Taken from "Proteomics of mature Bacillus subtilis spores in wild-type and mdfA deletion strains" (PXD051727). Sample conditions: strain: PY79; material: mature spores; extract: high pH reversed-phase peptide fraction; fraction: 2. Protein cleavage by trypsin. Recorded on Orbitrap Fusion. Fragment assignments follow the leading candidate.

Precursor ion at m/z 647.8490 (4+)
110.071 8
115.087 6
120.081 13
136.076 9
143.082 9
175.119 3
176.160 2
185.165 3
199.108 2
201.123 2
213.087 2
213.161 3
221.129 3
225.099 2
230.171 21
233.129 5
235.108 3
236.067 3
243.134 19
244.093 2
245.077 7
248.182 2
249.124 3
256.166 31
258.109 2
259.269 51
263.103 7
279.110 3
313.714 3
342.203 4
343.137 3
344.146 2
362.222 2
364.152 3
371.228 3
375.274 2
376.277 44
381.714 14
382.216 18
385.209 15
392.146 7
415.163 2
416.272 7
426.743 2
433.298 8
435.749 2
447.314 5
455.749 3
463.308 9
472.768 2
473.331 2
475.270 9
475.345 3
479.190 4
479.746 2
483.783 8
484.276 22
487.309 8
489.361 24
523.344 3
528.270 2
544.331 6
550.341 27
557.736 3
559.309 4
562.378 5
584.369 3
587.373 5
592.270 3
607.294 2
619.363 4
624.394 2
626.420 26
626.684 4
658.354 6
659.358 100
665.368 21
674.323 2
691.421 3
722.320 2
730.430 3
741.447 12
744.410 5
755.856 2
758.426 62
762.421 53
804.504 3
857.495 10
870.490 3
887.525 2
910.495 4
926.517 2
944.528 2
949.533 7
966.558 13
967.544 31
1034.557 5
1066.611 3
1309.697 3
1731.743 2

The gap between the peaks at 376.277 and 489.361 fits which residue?
It works out to 113.084, which fits leucine or isoleucine (L/I) (residue mass 113.084).

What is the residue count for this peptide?
Length: 20 residues.

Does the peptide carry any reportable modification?
Yes. The peptide carries the following: a TMT 6/10/11-plex tag on the N-terminus and a TMT 6/10/11-plex tag on K20.

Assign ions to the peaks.
376.28 (y_1+ +K[+229.1629]), 489.36 (y_2+ +I), 626.42 (y_3+ +H), 313.71 (y_3++), 966.56 (y_6+ +PEN), 483.78 (y_6++), 1309.70 (y_9+ +DEV), 416.27 (b_2+ +[+229.1629]-SV), 487.31 (b_3+ +A), 544.33 (b_4+ +G), 659.36 (b_5+ +D), 758.43 (b_6+ +V), 857.50 (b_7+ +V), 944.53 (b_8+ +S), 362.22 (y_4-NH3++), 426.74 (y_5-NH3++), 949.53 (y_6-NH3+), 475.27 (y_6-NH3++), 926.52 (b_8-H2O+), 730.43 (a_6+), 244.09 (AGD internal), 344.15 (DEV internal), 364.15 (TFD internal), 392.15 (FDE internal), 110.07 (Imm-H), 120.08 (Imm-F), 230.17 (whole tag)

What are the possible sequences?
[+229.1629]-SVAGDVVSSTFDEVPENHIK[+229.1629] (confident)

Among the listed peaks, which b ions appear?
b2, b3, b4, b5, b6, b7 and b8.

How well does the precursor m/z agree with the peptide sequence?
We calculate m/z 647.8457, so the error is +5.2 ppm.

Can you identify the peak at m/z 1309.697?
mz=1309.697; ion=y_9+; description=the last 9 residues (DEVPENHIK), charge 1+